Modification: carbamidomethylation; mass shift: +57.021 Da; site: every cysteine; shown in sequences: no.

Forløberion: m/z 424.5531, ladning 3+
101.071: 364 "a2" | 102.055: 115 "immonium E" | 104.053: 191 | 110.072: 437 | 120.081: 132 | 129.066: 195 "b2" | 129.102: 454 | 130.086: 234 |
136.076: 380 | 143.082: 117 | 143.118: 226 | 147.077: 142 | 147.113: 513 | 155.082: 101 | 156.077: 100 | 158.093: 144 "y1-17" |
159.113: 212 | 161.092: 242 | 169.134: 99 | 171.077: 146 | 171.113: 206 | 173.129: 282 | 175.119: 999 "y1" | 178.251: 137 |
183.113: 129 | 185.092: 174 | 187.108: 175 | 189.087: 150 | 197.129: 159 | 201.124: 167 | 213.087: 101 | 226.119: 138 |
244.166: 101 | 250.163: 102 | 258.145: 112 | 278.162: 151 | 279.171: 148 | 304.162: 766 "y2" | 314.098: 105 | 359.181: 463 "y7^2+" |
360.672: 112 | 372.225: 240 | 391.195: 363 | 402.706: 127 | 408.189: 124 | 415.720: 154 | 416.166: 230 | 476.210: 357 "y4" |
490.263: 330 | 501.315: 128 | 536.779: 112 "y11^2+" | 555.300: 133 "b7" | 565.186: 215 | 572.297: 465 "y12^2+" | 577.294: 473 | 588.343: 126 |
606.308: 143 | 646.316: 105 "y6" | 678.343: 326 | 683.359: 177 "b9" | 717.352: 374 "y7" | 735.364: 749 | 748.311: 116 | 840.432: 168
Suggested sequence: GAAGR[Methyl]GAAGLGDER
ID confidence: high, 85%
Molecular formula: C50H86N20O19
Calculated mass: 1270.6378 Da
Explained intensity: 31%
Bonds covered: 8 of 13
Order not fixed by the main ion series: G1-A2, G4-A7, G11-D12

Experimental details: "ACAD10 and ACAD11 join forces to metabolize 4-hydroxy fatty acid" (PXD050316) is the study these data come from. Sample: Homo sapiens. The sample: material: cell lysate affinity pull-down; extract: anti-HA pull-down. Proteolytic enzyme: trypsin. Acquisition details: instrument Orbitrap Fusion Lumos, fragmentation HCD.